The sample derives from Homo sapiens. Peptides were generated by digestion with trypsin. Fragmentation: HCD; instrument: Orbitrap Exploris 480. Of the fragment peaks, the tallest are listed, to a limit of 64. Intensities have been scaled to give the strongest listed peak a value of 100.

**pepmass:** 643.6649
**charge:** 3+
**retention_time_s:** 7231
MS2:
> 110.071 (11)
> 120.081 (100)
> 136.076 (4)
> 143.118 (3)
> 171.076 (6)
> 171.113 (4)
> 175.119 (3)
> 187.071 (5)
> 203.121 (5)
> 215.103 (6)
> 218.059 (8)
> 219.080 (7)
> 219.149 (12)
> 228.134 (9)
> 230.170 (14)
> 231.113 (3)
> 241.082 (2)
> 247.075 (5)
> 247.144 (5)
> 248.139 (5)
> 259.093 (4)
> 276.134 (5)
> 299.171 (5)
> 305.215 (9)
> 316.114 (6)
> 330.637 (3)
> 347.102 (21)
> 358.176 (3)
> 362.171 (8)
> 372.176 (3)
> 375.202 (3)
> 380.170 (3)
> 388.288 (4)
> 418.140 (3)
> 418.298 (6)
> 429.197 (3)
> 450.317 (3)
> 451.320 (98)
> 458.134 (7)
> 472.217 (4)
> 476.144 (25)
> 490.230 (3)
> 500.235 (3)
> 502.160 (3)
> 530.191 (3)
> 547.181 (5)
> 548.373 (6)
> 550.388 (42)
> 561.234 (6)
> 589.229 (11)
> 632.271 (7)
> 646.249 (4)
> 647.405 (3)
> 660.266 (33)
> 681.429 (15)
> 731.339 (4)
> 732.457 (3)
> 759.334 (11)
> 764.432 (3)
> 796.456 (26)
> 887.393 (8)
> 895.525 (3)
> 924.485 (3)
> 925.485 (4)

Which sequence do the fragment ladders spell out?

In neutral form, the 3+ precursor at m/z 643.6649 has a mass of 1927.973 Da.

With water plus a proton (19.018) as the starting point, the y ladder from the C-terminus reads:
y1 451.320: +432.302 = K(+304.21)
y2 550.388: +99.068 = V
y3 681.429: +131.041 = M
y4 796.456: +115.027 = D
y5 895.525: +99.069 = V
End of the y ladder to MH+: 1033.46 = a gap, not read here

b-ion ladder, read starting at the N-terminus, from a single proton (1.007):
b2 218.059: +217.052 = a gap (could be C(+57.02) + G, in either order)
b3 347.102: +129.043 = E
b4 476.144: +129.042 = E
b5 589.229: +113.085 = L/I
b6 660.266: +71.037 = A
b7 759.334: +99.068 = V
b8 887.393: +128.059 = Q

Between the cleavages of b 887.393 and y 895.525, by the precursor mass: 147.07 = F

Together the steps give [217.052 Da]EELAVQFVDMVK[TMTpro], with each open stretch written as its mass. L stands for leucine or isoleucine, which have the same mass.

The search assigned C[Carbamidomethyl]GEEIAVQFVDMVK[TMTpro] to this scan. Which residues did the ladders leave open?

C[Carbamidomethyl]G weighs 217.052, for the gap of 217.052.
Whole peptide: calculated 1927.971 Da, measured 1927.973.

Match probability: 99%
Annotation:
120.081  imm. F
143.118  int. AV-CO
171.113  int. AV
187.071  int. GE
215.103  int. VD
218.059  b2
219.080  int. DM-CO
219.149  int. FV-CO
228.134  int. VQ
241.082  int. EE-H2O
247.075  int. DM
247.144  int. FV
248.139  int. QF-CO
259.093  int. EE
276.134  int. QF
299.171  int. AVQ
305.215  intact tag
316.114  int. GEE
347.102  b3
362.171  int. FVD
372.176  int. EEI
375.202  int. VQF
429.197  int. GEEI
451.320  y1
458.134  b4-H2O
476.144  b4
490.230  int. QFVD
550.388  y2
561.234  a5
589.229  b5
632.271  a6
660.266  b6
681.429  y3
731.339  a7
759.334  b7
796.456  y4
887.393  b8
895.525  y5